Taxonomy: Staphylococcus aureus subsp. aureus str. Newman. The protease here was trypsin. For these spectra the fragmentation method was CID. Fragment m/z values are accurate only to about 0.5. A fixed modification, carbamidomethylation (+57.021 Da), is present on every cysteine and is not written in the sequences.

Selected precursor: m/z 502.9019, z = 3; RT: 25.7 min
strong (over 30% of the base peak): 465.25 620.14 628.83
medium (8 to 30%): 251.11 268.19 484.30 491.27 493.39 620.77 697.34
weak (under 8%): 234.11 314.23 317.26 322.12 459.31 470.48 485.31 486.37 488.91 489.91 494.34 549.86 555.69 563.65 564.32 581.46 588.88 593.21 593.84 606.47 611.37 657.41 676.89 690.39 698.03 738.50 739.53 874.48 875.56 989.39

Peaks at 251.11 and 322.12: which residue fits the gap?
With a residue mass of 71.04, alanine (A) matches the gap of 71.01.

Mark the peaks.
  268.19 y2+
  657.41 y5+
  874.48 y7+
  549.86 y9++
  593.21 y10++
  628.83 y11++
  697.34 y12++
  465.25 y12+++
  251.11 b2+
  322.12 b3+
  317.26 b6++
  690.39 b7+
  491.27 b9++
  555.69 b10++
  620.14 b11++
  676.89 b12++
  875.56 y7+ M+1

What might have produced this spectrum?
IHASSHGCMEELK[Label:13C(6)15N(2)] (99%)

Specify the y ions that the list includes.
y2, y5, y7, y9, y10, y11 and y12.

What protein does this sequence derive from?
Ribonuclease J 2 (rnj2, Q99UJ7), residues 365 to 377.

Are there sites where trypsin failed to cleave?
No.